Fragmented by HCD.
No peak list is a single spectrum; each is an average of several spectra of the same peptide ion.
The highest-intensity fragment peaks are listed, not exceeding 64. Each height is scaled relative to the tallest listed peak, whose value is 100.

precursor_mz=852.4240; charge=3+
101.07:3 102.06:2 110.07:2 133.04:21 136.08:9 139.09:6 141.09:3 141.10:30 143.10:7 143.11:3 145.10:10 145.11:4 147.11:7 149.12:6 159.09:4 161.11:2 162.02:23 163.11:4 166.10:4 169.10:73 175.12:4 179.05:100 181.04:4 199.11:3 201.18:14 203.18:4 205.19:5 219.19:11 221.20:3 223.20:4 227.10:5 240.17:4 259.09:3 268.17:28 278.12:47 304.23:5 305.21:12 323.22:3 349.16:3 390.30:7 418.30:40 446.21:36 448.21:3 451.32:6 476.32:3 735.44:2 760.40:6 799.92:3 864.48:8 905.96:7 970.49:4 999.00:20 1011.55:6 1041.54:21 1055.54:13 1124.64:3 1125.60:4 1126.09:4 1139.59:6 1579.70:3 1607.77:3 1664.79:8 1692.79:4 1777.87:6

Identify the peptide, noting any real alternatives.
[iTRAQ8plex]-LGPYEFIC[Carbamidomethyl]TGRPDEGIPAVC[Carbamidomethyl]
P(correct): 99%
Alternative assignments: n/a

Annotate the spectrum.
179.05 is y1 | 278.12 is y2 | 349.16 is y3 | 446.21 is y4 | 418.30 is b1 | 735.44 is b4 | 864.48 is b5 | 1011.55 is b6 | 1124.64 is b7 | 799.92 is b11^2 | 905.96 is b13^2 | 970.49 is b14^2 | 999.00 is b15^2 | 1055.54 is b16^2 | 1139.59 is b18^2 | 390.30 is a1 | 141.10 is internal PA-CO | 169.10 is internal PA | 268.17 is internal GIP | 102.06 is immonium E | 133.04 is immonium C(cam) | 136.08 is immonium Y | 305.21 is intact tag

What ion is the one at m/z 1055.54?
m/z 1055.54 corresponds to b16^2, i.e. the first 16 residues (LGPYEFICTGRPDEGI), charge 2+.

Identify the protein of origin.
Glutamate decarboxylase alpha (gadA, P69908), residues 360 to 379; number of other genes with the same peptide: 1.